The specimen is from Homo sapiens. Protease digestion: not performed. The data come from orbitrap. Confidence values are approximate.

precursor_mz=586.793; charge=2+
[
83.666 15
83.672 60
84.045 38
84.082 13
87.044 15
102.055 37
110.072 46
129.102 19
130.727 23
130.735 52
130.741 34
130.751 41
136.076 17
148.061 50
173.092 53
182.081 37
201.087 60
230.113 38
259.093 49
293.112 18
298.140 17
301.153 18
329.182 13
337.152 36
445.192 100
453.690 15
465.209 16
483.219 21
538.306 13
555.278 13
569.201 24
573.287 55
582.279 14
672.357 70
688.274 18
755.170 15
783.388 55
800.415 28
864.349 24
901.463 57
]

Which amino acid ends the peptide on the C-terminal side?
That is glutamate (E).

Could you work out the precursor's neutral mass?
It is 1171.571 Da, since (m/z − 1.00728) × 2 gives that value.

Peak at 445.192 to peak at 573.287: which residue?
A gap of 128.095 fits lysine (K), residue mass 128.095.

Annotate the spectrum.
| m/z | ion |
|---|---|
| 148.06 | y1 |
| 445.19 | y4 |
| 573.29 | y5 |
| 672.36 | y6 |
| 800.42 | y7 |
| 901.46 | y8 |
| 201.09 | b2 |
| 259.09 | y2-18 |
| 555.28 | y5-18 |
| 783.39 | y7-17 |
| 483.22 | b5-18 |
| 102.06 | a1 |
| 173.09 | a2 |
| 230.11 | internal TQ |
| 298.14 | internal PAE |
| 301.15 | internal ATQ |
| 329.18 | internal TQV |
| 84.05 | Imm-E-18 |
| 84.08 | Imm-K-17 |

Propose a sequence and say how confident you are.
EAATQVKPAEE
Posterior probability: 0.99
Close rivals: none found

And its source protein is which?
Dynactin subunit 3 (DCTN3, O75935), residues 176 to 186.

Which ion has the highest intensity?
Peak m/z 445.192 -> y4: the last 4 residues (PAEE), charge 1+.

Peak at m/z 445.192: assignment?
m/z 445.192 is assigned as y4, that is, the last 4 residues (PAEE), charge 1+.

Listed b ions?
b2.